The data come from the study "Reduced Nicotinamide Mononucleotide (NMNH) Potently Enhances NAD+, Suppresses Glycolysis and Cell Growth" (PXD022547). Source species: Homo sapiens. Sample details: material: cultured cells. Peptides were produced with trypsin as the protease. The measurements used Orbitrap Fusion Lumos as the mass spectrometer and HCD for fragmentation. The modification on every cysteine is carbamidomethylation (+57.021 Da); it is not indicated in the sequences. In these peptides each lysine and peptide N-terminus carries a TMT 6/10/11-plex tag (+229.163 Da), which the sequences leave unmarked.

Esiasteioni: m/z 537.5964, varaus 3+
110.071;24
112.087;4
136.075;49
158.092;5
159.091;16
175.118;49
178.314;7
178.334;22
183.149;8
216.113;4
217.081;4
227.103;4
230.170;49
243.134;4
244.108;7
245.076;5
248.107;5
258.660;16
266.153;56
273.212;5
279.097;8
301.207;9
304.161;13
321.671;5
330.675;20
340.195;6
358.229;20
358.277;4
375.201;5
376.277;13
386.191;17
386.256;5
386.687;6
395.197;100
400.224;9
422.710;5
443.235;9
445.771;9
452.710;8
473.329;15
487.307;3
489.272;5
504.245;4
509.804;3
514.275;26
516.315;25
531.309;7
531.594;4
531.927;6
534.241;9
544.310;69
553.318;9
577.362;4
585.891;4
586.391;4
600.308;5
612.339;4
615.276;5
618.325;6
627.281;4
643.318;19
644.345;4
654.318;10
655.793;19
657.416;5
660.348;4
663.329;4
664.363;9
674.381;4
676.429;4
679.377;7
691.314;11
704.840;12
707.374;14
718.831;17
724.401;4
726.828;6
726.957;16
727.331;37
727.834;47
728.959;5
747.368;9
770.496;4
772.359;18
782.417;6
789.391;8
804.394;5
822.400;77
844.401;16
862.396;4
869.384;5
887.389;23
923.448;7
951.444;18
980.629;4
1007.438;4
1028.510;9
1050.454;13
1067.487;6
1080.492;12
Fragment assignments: {"175.118": "y1+", "304.161": "y2+", "531.309": "y4+", "266.153": "y4++", "660.348": "y5+", "330.675": "y5++", "789.391": "y6+", "395.197": "y6++", "452.710": "y7++", "1067.487": "y8+", "534.241": "y8++", "627.281": "y9++", "655.793": "y10++", "301.207": "b1+", "358.229": "b2+", "544.310": "b3+", "707.374": "b4+", "822.400": "b5+", "951.444": "b6+", "1080.492": "b7+", "654.318": "b9++", "718.831": "b10++", "158.092": "y1-NH3+", "443.235": "y3-NH3+", "514.275": "y4-NH3+", "643.318": "y5-NH3+", "321.671": "y5-H2O++", "772.359": "y6-NH3+", "386.191": "y6-H2O++", "386.687": "y6-NH3++", "887.389": "y7-NH3+", "1050.454": "y8-NH3+", "804.394": "b5-H2O+", "273.212": "a1+", "516.315": "a3+", "679.377": "a4+", "923.448": "a6+", "531.594": "p-H2O+++", "531.927": "p-NH3+++", "216.113": "int(GW-CO)", "217.081": "int(DE-CO)", "244.108": "int(GW)", "245.076": "int(DE)", "279.097": "int(YD)", "112.087": "imm R-NH3", "136.075": "imm Y", "159.091": "imm W", "230.170": "cleaved tag"}
Best candidate: AGWYDEEARER
Estimated confidence: firm
Mods: only the fixed ones
Calculated monoisotopic mass: 1609.7688 Da
Precursor mass error: -0.9 ppm
Source protein: E3 ubiquitin-protein ligase TRIM56 (TRIM56, Q9BRZ2)
Order not fixed by the main ion series: A8-R9